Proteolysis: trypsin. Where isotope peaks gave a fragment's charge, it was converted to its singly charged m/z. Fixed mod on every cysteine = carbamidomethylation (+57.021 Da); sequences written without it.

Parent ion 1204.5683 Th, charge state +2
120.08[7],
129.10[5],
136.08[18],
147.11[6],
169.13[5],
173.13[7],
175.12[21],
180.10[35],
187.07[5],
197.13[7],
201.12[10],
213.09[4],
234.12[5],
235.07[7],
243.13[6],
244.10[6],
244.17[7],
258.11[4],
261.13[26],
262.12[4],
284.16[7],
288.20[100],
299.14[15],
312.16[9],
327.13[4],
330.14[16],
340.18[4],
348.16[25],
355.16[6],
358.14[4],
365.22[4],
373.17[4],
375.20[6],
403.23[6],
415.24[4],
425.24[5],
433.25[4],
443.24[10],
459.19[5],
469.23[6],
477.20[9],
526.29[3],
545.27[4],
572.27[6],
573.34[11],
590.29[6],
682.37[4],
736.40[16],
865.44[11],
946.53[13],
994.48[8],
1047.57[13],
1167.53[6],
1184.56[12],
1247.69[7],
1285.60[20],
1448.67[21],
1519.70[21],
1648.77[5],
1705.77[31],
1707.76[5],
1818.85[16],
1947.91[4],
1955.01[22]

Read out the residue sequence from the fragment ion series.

Precursor: m/z 1204.5683; charge: 2+; neutral mass: 2407.122 Da.

y-ion ladder, read starting at the C-terminus, from H2O plus a proton (19.018):
y1 175.12: +156.10 = R
y2 288.20: +113.08 = L/I
y3 403.23: +115.03 = D
y5 573.34: +170.11 = a gap that may be A + V, or G + L/I (this step gives no order)
y6 736.40: +163.06 = Y
y7 865.44: +129.04 = E
y8 994.48: +129.04 = E
y9 1184.56: +190.08 = W(+3.99)
y10 1285.60: +101.04 = T
y11 1448.67: +163.07 = Y
y12 1519.70: +71.03 = A
y(n) 1705.77: +186.07 = a gap that may be W, or A + D, or E + G (this step gives no order)
y(n) 1818.85: +113.08 = L/I
y(n) 1947.91: +129.06 = E
Intact peptide (MH+) less the final y ion: 460.22 = a stretch of undetermined residues

b ions in order from the N-terminus, measured from a proton (1.007):
b2 261.13: +260.12 = a gap that may be L/I + M(+15.99), or P + Y (this step gives no order)
b3 348.16: +87.03 = S
b5 590.29: +242.13 = a gap that may be E + L/I, or K + N (this step gives no order)

From b 348.16, y 1947.91 and the neutral mass: 113.07 = L/I

Reading, N- to C-terminus: (260.12 Da)SLEL(186.07 Da)AYTW(+3.99)EEY(170.11 Da)DLR (unresolved stretches are given as masses). Leu and Ile weigh the same, so both are written L.

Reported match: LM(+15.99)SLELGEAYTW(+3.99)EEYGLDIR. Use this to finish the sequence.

260.12 = LM(+15.99) (calculated 260.119)
186.07 = GE (calculated 186.064)
170.11 = GL (calculated 170.106)
Peptide mass: 2407.125 Da (calculated).

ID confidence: strong
Fragment ions: 288.20 is y2, 1705.77 is y14, 261.13 is b2, 348.16 is b3, 1448.67 is y11, 175.12 is y1, 1519.70 is y12, 1285.60 is y10, 136.08 is immonium Y, 1818.85 is y15, 330.14 is b3-H2O, 736.40 is y6, 1184.56 is y9, 865.44 is y7, 573.34 is y5, 201.12 is int. SL, 477.20 is int. M(+15.99)SLE, 994.48 is y8, 235.07 is int. M(+15.99)S, 284.16 is b3-CH4SO, 197.13 is b2-CH4SO, 173.13 is int. SL-CO, 403.23 is y3, 243.13 is int. LE, 590.29 is b5, 1167.53 is y9-NH3, 572.27 is b5-H2O, 187.07 is int. GE, 258.11 is int. GEA, 1947.91 is y16, 526.29 is b5-CH4SO